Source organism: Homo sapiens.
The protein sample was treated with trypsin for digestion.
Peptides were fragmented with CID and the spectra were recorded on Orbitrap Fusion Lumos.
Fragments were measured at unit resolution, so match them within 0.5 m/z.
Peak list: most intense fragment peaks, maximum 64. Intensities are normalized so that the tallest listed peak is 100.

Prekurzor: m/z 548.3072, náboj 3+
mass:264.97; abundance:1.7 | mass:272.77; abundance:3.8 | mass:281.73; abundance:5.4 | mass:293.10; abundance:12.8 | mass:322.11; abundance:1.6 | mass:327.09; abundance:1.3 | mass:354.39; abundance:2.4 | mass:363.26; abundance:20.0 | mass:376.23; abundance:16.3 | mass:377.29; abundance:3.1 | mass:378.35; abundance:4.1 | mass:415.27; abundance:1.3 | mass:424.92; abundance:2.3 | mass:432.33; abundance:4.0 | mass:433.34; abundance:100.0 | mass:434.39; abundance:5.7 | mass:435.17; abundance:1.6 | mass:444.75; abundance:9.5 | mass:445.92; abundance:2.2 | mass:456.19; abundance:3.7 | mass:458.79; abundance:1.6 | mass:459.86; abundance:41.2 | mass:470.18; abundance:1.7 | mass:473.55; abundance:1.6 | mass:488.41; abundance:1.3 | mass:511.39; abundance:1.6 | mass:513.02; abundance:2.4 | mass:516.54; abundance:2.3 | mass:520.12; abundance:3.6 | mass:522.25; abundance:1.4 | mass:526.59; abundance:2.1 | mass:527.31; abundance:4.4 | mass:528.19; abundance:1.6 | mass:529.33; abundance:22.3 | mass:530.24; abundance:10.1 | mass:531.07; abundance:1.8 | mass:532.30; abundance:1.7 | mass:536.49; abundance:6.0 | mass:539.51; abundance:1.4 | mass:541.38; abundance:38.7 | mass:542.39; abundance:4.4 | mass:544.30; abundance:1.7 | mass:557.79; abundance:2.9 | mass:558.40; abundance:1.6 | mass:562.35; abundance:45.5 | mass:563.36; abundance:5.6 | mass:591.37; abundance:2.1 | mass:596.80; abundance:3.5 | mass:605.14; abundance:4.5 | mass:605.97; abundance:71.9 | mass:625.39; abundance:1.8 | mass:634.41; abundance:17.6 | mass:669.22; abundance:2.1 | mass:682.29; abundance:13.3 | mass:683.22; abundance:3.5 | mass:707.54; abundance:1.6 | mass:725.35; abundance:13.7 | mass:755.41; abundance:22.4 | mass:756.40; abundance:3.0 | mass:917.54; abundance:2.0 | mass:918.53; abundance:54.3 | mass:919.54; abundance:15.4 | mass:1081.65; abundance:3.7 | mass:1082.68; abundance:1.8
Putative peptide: (+229.16)-VSIPEYYEGK(+229.16)
Confidence: 99%
Other contenders: none found
Mods: a TMT 6/10/11-plex tag on the N-terminus and a TMT 6/10/11-plex tag on K10; Error: -1.3 ppm; Bond coverage: 6 of 9; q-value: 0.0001; Protein: Fatty acyl-CoA reductase 1 (FAR1, Q8WVX9); Protein positions: 2-11
Ion assignments:
mass:264.97; abundance:1.7; label:? | mass:272.77; abundance:3.8; label:? | mass:281.73; abundance:5.4; label:y3^2+ | mass:293.10; abundance:12.8; label:? | mass:322.11; abundance:1.6; label:? | mass:327.09; abundance:1.3; label:? | mass:354.39; abundance:2.4; label:? | mass:363.26; abundance:20.0; label:y4^2+ | mass:376.23; abundance:16.3; label:y1 | mass:377.29; abundance:3.1; label:y1 isotope | mass:378.35; abundance:4.1; label:b5^2+ | mass:415.27; abundance:1.3; label:? | mass:424.92; abundance:2.3; label:? | mass:432.33; abundance:4.0; label:? | mass:433.34; abundance:100.0; label:y2 | mass:434.39; abundance:5.7; label:y2 isotope | mass:435.17; abundance:1.6; label:? | mass:444.75; abundance:9.5; label:y5^2+ | mass:445.92; abundance:2.2; label:? | mass:456.19; abundance:3.7; label:? | mass:458.79; abundance:1.6; label:? | mass:459.86; abundance:41.2; label:b6^2+ | mass:470.18; abundance:1.7; label:? | mass:473.55; abundance:1.6; label:? | mass:488.41; abundance:1.3; label:? | mass:511.39; abundance:1.6; label:? | mass:513.02; abundance:2.4; label:? | mass:516.54; abundance:2.3; label:? | mass:520.12; abundance:3.6; label:? | mass:522.25; abundance:1.4; label:? | mass:526.59; abundance:2.1; label:? | mass:527.31; abundance:4.4; label:? | mass:528.19; abundance:1.6; label:? | mass:529.33; abundance:22.3; label:b3 | mass:530.24; abundance:10.1; label:b3 isotope | mass:531.07; abundance:1.8; label:? | mass:532.30; abundance:1.7; label:? | mass:536.49; abundance:6.0; label:? | mass:539.51; abundance:1.4; label:? | mass:541.38; abundance:38.7; label:b7^2+ | mass:542.39; abundance:4.4; label:? | mass:544.30; abundance:1.7; label:? | mass:557.79; abundance:2.9; label:y7^2+ | mass:558.40; abundance:1.6; label:? | mass:562.35; abundance:45.5; label:y3 | mass:563.36; abundance:5.6; label:y3 isotope | mass:591.37; abundance:2.1; label:? | mass:596.80; abundance:3.5; label:b8-18^2+ | mass:605.14; abundance:4.5; label:? | mass:605.97; abundance:71.9; label:b8^2+ | mass:625.39; abundance:1.8; label:? | mass:634.41; abundance:17.6; label:b9^2+ | mass:669.22; abundance:2.1; label:? | mass:682.29; abundance:13.3; label:? | mass:683.22; abundance:3.5; label:? | mass:707.54; abundance:1.6; label:? | mass:725.35; abundance:13.7; label:y4 | mass:755.41; abundance:22.4; label:b5 | mass:756.40; abundance:3.0; label:b5 isotope | mass:917.54; abundance:2.0; label:? | mass:918.53; abundance:54.3; label:b6 | mass:919.54; abundance:15.4; label:b6 isotope | mass:1081.65; abundance:3.7; label:b7 | mass:1082.68; abundance:1.8; label:b7 isotope